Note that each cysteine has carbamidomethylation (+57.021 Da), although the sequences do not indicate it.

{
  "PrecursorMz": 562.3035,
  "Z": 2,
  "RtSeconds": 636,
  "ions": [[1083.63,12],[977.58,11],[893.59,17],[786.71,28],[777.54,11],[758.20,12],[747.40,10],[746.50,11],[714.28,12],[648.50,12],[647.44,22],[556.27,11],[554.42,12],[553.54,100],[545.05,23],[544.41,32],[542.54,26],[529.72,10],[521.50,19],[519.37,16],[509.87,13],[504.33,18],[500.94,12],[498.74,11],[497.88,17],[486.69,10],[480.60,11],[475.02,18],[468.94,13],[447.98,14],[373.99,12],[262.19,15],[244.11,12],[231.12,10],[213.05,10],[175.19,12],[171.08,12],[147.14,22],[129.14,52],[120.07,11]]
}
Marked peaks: 147.14 -> y1 +K; 262.19 -> y2 +D; 519.37 -> y4 +KE; 647.44 -> y5 +K; 746.50 -> y6 +V; 373.99 -> y6++; 893.59 -> y7 +F; 497.88 -> y8++ +T; 231.12 -> b2 +ET; 977.58 -> b8; 129.14 -> y1-H2O; 244.11 -> y2-H2O; 213.05 -> b2-H2O; 553.54 -> precursor-H2O++; 120.07 -> imm. F; 648.50 -> y5 isotope
Proposed sequence: ETFVKKEDK
Confidence: very high
Mods: none
Formula: C50H82N12O17
Monoisotopic mass: 1122.5921 Da
Explained intensity: 49%
Bonds covered: 7 of 8
Taxon: Exaiptasia diaphana
Residues whose order the peaks leave open: K6-E7

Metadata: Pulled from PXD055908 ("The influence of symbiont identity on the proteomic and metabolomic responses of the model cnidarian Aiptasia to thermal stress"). Origin (species): Exaiptasia diaphana. Experimental condition: material: host tissue fraction (symbionts removed). Protein cleavage by trypsin. Spectra were recorded on Orbitrap Fusion Lumos using HCD fragmentation. Fragment m/z values are accurate only to about 0.5.